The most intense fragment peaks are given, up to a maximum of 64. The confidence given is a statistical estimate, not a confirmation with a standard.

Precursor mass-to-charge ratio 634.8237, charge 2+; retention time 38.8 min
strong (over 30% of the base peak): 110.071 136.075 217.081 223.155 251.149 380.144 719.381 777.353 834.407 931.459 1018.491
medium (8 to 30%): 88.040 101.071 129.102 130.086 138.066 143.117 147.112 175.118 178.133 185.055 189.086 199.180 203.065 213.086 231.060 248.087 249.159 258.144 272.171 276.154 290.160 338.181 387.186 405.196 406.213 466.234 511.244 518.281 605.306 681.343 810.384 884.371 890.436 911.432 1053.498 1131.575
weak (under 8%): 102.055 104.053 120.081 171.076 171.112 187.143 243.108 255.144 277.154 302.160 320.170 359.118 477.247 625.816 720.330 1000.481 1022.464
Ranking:
  HLSPDGQYVPR 99%
Modified residues: none
Chemical formula: C56H85N17O17
Monoisotopic mass: 1267.6309 Da
Mass error: +1.5 ppm
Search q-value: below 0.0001
From protein: Anterior gradient 2 (AGR2, A0A671U4C8)
Protein positions: 131-141
Protein's organism: Sparus aurata
Matched peaks:
175.118 → y1 +R
272.171 → y2 +P
719.381 → y6
834.407 → y7 +D
931.459 → y8 +P
466.234 → y8++
1018.491 → y9 +S
1131.575 → y10 +L
251.149 → b2 +HL
338.181 → b3 +S
255.144 → y2-NH3
1000.481 → y9-H2O
320.170 → b3-H2O
223.155 → a2
625.816 → p-H2O++
213.086 → PD internal
88.040 → imm(D)
101.071 → imm(Q)
110.071 → imm(H)
136.075 → imm(Y)
Probable second peptide in the scan: DDQTEYIEEK (2+), giving y1 147.112, b2 231.060, y2 276.154, b3 359.118, y3 405.196, y4 518.281, y5 681.343, y6 810.384, y7 911.432

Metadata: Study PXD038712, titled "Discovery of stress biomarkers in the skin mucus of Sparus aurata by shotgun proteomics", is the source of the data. Organism(s): Sparus aurata. Conditions of this sample: material: skin mucus; treatment: hypoxia. Digestion enzyme: trypsin. MS used: Q Exactive.